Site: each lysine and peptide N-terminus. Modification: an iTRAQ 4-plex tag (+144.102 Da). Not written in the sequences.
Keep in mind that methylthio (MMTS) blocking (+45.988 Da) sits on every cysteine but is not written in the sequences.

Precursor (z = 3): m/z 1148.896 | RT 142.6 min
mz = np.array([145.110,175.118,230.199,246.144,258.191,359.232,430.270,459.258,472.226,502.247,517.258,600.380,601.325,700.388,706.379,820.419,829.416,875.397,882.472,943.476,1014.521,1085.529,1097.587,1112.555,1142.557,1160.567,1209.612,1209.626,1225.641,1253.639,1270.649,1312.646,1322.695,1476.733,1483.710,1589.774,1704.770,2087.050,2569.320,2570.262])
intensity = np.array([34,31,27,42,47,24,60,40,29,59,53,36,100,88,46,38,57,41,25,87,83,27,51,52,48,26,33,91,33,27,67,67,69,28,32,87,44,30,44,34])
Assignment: SINWDDALQGTRFTEEDIPPALQADAEAAR
Conf.: 0.60
Neutral mass: 3443.666 Da
Annotation: {"1209.626": "y12", "1322.695": "y13", "1112.555": "y11", "875.397": "b6", "145.110": "cleaved tag", "2570.262": "y24", "175.118": "y1"}

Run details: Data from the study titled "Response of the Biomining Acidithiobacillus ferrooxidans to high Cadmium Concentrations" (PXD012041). In terms of species, the sample is from Acidithiobacillus ferrooxidans ATCC 53993. The sample: strain: ATCC 53993; material: cells; itraq mix: control (114), adapted to 100 mM CdSO4 (115), 60 min shock in 75 mM CdSO4 (116). Proteolysis: trypsin. Recorded on TripleTOF 5600.